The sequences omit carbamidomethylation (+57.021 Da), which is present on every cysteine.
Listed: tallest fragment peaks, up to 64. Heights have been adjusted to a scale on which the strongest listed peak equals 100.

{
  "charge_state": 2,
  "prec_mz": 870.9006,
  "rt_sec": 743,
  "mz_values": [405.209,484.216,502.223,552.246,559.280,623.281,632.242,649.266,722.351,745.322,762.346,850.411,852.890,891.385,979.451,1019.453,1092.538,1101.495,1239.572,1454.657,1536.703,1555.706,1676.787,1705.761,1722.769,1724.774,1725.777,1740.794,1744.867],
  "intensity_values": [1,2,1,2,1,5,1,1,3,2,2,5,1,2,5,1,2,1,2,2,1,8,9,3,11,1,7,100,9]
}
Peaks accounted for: {"405.209": "y3 +TER", "552.246": "y4 +M[Oxidation]", "623.281": "y5 +A", "722.351": "y6 +V", "850.411": "y7 +Q", "979.451": "y8 +E", "1092.538": "y9 +L", "1239.572": "y10 +M[Oxidation]", "1454.657": "y13 +GSA", "1555.706": "y14 +T", "502.223": "b6", "649.266": "b7 +M[Oxidation]", "762.346": "b8 +L", "891.385": "b9 +E", "1019.453": "b10 +Q", "559.280": "y5-CH4SO", "484.216": "b6-H2O", "632.242": "b7-NH3", "745.322": "b8-NH3", "1101.495": "b11-NH3", "1740.794": "prec"}
Assignment: ANTGSAM[Oxidation]LEQVAM[Oxidation]TER
Certainty: near certain, 99%
Modifications: oxidation on M7 and oxidation on M13 | Molecular formula: C68H117N21O28S2 | Calculated mass: 1739.7818 Da | Precursor error: +2.8 ppm | Share of listed intensity explained: 78% | Backbone bonds with an ion: 10 of 15 | Source protein: Synapsin-3 (Syn3, Q8JZP2) | Position in protein: 315-330 | Protein's organism: Mus musculus

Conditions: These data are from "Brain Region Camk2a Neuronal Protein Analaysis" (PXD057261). Sample from Mus musculus. Sample details: extract: BONCAT-labelled protein enrichment (DBCO beads). Enzyme used for proteolysis: trypsin. Measurements were performed with timsTOF Pro as the instrument.